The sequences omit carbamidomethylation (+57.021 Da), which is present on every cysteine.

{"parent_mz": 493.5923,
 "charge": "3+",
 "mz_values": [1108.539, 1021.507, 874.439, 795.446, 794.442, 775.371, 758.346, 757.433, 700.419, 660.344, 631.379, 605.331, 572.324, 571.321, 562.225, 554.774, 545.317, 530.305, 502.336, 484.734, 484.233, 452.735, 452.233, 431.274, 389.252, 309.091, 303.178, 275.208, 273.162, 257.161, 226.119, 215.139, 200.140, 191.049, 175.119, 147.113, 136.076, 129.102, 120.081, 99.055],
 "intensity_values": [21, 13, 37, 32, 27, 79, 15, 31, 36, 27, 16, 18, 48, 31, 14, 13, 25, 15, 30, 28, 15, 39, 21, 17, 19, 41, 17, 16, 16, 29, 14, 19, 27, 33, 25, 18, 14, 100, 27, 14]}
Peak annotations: F immonium (120.081) | y1+ (175.119) | y4++ (273.162) | y2+ (303.178) | y3+ (431.274) | y4+ (545.317) | y9++ (554.774) | b5+ (605.331) | y5+ (660.344) | y6-NH3+ (758.346) | y6+ (775.371) | y7+ (874.439) | y8+ (1021.507) | y9+ (1108.539)
Proposed peptide: KLESFVDN[Deamidated]NKQR, highly likely or KLESFVDNN[Deamidated]KQR, less likely
The site of the modification is ambiguous.
Calculated monoisotopic mass: 1477.7525 Da; Matched intensity: 33%; Neutral mass: 1477.755 Da

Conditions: The material is from Borreliella burgdorferi. Sample details: run type: fraction series; strain: B31-5A4; extract: total proteome, high pH reversed-phase fractionation; fraction: fraction 12.